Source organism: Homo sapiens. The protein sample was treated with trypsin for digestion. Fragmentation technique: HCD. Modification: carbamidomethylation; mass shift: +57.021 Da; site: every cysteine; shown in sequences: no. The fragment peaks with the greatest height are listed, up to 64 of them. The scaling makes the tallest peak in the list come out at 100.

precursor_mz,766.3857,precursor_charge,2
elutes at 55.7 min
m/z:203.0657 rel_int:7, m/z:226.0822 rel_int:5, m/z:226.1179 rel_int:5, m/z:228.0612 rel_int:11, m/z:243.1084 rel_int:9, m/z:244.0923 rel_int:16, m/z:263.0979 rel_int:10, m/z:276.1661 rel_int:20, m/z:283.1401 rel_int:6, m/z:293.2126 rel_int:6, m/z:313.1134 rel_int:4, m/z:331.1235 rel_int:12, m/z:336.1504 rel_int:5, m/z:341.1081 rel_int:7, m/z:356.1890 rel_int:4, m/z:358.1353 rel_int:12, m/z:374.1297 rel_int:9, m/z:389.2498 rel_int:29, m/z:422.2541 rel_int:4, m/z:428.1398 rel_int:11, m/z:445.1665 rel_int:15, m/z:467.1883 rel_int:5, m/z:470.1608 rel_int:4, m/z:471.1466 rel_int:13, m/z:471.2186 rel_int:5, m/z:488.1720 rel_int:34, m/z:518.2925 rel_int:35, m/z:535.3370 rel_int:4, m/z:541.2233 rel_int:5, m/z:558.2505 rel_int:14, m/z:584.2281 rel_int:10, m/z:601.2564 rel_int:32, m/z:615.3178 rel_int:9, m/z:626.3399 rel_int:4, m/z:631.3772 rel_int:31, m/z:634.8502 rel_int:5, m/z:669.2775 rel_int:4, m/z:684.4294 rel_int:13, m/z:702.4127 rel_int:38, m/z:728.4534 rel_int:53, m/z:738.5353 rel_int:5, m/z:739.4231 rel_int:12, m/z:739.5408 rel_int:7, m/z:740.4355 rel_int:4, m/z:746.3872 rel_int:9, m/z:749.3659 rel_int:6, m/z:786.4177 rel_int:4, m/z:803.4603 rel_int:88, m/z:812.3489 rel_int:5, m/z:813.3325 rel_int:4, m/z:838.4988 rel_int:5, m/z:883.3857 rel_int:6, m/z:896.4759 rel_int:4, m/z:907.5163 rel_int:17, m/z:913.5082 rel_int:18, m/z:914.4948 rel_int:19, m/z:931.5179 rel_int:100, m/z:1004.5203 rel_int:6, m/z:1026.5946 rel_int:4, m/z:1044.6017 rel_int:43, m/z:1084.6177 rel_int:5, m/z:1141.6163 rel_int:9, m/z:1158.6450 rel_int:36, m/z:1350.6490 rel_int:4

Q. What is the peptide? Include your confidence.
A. {"(+43.01)-SDQNLQTALELTR": "99%"}

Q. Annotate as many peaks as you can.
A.
931.5179  y(8)+
803.4603  y(7)+
1044.6017  y(9)+
702.4127  y(6)+
1158.6450  y(10)+
518.2925  y(4)+
488.1720  b(4)+
601.2564  b(5)+
631.3772  y(5)+
389.2498  y(3)+
276.1661  y(2)+
914.4948  y(8)-NH3+
913.5082  y(8)-H2O+
244.0923  int(DQ)
471.1466  b(4)-NH3+
358.1353  int(DQN)
228.0612  b(2)-H2O+
584.2281  b(5)-NH3+
374.1297  b(3)+
243.1084  int(QN)
1141.6163  y(10)-NH3+
883.3857  b(8)-H2O+
812.3489  b(7)-H2O+
634.8502  y(11)-H2O++
471.2186  int(DQNL)
1026.5946  y(9)-H2O+
813.3325  b(7)-NH3+
470.1608  b(4)-H2O+
356.1890  int(QNL)

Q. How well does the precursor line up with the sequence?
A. The m/z calculates to 766.3892, so the error is -4.5 ppm.

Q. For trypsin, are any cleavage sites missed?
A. There are none.

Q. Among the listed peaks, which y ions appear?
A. y2, y3, y4, y5, y6, y7, y8, y9 and y10.